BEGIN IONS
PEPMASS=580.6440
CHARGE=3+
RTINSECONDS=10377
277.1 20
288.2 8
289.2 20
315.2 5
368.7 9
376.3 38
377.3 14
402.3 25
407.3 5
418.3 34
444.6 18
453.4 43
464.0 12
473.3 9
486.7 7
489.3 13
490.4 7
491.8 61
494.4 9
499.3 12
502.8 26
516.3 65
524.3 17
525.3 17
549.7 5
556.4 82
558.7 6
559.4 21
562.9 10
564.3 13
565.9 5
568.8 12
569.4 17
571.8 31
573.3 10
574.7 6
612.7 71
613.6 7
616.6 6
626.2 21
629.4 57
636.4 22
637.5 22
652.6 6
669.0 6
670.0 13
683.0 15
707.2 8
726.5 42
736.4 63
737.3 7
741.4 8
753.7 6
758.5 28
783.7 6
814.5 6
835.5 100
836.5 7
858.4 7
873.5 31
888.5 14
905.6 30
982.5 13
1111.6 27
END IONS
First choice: (tmt)-DDIYVFEININR, secure
Mods: a TMT 6/10/11-plex tag on the N-terminus; Precursor mass error: +0.5 ppm; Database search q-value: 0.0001; Precursor neutral mass: 1738.910 Da; Order not shown by the fragments: D1-I3
Labelled peaks: 289.2 = y_2 | 315.2 = y_5++ | 402.3 = y_3 | 418.3 = b_5++ | 453.4 = y_7++ | 491.8 = b_6++ | 499.3 = y_4-NH3 | 502.8 = y_8++ | 516.3 = y_4 | 556.4 = b_7++ | 573.3 = b_3 | 574.7 = prec-H2O+++ | 612.7 = b_8++ | 629.4 = y_5 | 670.0 = b_9++ | 726.5 = b_10++ | 736.4 = b_4 | 737.3 = b_4 M+1 | 741.4 = y_6-NH3 | 758.5 = y_6 | 783.7 = b_11++ | 835.5 = b_5 | 836.5 = b_5 M+1 | 888.5 = y_7-NH3 | 905.6 = y_7 | 982.5 = b_6 | 1111.6 = b_7

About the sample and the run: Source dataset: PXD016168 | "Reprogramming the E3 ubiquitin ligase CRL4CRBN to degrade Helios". Organism(s): Homo sapiens. Sample details: run type: fraction series; strain: Jurkat; material: cells; health: T-cell acute lymphoblastic leukemia cell line; time: 4 hours; tmt channels: vehicle (DMSO) x3, ALV1 1 µM, ALV2 1 µM; fraction: 14. The proteins were cleaved with trypsin. Acquisition: CID on Orbitrap Fusion Lumos. The fragment scans are low resolution (about ±0.5 m/z).